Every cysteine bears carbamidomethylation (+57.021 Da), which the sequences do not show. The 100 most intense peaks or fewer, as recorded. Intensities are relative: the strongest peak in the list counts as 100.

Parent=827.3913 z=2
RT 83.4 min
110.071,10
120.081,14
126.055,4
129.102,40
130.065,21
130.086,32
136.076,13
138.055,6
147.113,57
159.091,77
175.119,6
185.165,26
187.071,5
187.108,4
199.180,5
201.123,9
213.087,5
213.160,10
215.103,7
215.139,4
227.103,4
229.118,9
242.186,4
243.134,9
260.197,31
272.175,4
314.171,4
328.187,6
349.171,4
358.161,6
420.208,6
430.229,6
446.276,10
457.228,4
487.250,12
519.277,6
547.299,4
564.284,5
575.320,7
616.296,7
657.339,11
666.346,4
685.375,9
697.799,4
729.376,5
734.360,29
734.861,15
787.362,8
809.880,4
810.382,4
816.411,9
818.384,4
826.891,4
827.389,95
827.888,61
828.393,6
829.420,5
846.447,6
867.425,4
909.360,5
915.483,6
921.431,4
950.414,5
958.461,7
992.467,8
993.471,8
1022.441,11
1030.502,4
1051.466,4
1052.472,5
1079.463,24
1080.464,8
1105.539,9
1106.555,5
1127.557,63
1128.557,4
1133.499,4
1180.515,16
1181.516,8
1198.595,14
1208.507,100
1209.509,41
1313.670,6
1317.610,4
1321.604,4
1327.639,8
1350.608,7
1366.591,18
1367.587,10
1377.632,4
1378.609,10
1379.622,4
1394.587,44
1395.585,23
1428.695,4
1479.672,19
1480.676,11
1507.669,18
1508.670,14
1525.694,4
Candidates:
1. ADLSERDYEEWLK (confidence 0.98)
Modified residues: none | Monoisotopic mass: 1652.7682 Da | Backbone bonds with an ion: 7 of 12 | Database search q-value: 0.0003 | Organism: Bos taurus | Observed mass: 1652.768 Da | Cleavage: one end was not made by the enzyme
Marked peaks:
ion	m/z
y1-H2O	129.102
y1-NH3	130.086
immonium Y	136.076
y1	147.113
immonium W	159.091
b2	187.071
internal LS	201.123
internal DL	229.118
y2-H2O	242.186
y2	260.197
y3	446.276
y4	575.320
b11^2	697.799
y11^2	734.360
y11^2 13C	734.861
b7	787.362
parent-H2O^2	818.384
parent^2	827.389
parent^2 13C	827.888
parent^2 13C2	828.393
y6	867.425
b8	950.414
a9	1051.466
a9 13C	1052.472
b9	1079.463
b9 13C	1080.464
a10	1180.515
a10 13C	1181.516
b10	1208.507
b10 13C	1209.509
a11	1366.591
a11 13C	1367.587
b11	1394.587
b11 13C	1395.585
a12	1479.672
a12 13C	1480.676
b12	1507.669
b12 13C	1508.670

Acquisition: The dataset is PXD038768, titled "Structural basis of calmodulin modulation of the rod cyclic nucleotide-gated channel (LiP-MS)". Material from Bos taurus was analysed. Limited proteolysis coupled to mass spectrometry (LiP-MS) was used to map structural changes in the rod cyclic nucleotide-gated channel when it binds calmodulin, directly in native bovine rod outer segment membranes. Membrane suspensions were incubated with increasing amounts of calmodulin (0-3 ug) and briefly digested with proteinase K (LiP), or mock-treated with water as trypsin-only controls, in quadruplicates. Sample details: material: rod outer segment membranes. Protease: trypsin. The spectra come from Orbitrap Exploris 480, and fragmentation was by HCD.